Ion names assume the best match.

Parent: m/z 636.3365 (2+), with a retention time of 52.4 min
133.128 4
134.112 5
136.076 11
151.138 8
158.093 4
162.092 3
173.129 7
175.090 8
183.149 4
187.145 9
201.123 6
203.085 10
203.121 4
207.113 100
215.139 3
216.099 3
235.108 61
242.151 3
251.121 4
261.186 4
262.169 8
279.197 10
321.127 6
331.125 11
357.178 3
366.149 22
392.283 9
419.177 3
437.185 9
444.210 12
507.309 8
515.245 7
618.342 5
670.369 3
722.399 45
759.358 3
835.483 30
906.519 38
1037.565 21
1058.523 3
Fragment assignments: 151.138 y1, 279.197 y2, 392.283 y3, 507.309 y4, 722.399 y6, 835.483 y7, 906.519 y8, 1037.565 y9, 235.108 b2, 366.149 b3, 437.185 b4, 133.128 y1-18, 134.112 y1-17, 261.186 y2-18, 262.169 y2-17, 618.342 y5-17, 419.177 b4-18, 207.113 a2, 173.129 internal-LS-28, 175.090 internal-MA-28, 201.123 internal-LS, 203.085 internal-MA, 216.099 internal-SQ, 242.151 internal-IQ, 331.125 internal-SQD, 357.178 internal-QDI, 444.210 internal-LSQD
Candidate: SFMALSQDIQK[+4.0251] (0.99)
Mods: a SILAC label on K11
Formula: C55H86[2H]4N14O18S
Monoisotopic mass: 1270.6529 Da
Error: +4.3 ppm
Bonds covered: 8 of 10
Protein match: Caprin-1 (CAPRIN1, Q14444)
Protein positions: 115-125
Taxon: Homo sapiens
Observed mass: 1270.658 Da

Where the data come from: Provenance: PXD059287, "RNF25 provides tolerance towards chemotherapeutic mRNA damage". Material from Homo sapiens was analysed. The digest was prepared with trypsin. For these measurements the instrument was Q Exactive Plus and fragmentation was done by HCD.